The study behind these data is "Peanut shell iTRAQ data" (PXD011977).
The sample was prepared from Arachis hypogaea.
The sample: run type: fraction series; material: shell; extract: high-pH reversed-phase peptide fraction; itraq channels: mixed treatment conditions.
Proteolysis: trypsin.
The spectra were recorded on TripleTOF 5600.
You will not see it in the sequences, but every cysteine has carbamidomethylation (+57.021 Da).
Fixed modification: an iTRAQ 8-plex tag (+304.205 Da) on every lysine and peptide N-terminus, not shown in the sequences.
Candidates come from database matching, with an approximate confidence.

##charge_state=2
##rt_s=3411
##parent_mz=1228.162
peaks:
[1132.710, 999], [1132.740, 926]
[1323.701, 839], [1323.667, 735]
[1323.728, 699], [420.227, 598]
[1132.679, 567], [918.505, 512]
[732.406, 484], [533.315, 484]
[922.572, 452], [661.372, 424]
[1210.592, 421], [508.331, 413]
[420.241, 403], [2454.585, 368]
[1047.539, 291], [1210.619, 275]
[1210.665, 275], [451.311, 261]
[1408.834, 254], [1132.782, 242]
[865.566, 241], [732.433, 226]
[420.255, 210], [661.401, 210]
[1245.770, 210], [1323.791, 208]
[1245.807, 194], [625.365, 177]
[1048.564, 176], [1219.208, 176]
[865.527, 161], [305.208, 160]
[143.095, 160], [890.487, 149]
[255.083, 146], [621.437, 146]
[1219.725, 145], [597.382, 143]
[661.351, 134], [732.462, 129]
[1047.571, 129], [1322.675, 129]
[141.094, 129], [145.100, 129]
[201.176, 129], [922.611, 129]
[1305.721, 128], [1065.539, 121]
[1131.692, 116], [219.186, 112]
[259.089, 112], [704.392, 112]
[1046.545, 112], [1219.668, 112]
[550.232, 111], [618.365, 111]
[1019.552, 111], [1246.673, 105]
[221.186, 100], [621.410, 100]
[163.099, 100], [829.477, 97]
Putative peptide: DIQAWEYIPLGPFLGK
ID confidence: 99%
Other possibilities: -
Intensity explained: 43%
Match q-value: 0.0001
Precursor neutral mass: 2454.309 Da
Ion assignments: 305.21 cleaved tag, 420.24 b1, 451.31 y1, 508.33 y2, 533.32 b2, 621.41 y3, 625.37 internal PLGPFL, 661.37 b3, 732.41 b4, 865.53 y5, 918.51 b5, 922.57 y6, 1047.54 b6, 1132.71 y8, 1210.59 b7, 1219.21 precursor-H2O++, 1219.67 precursor-NH3++, 1245.77 y9, 1323.70 b8, 1408.83 y10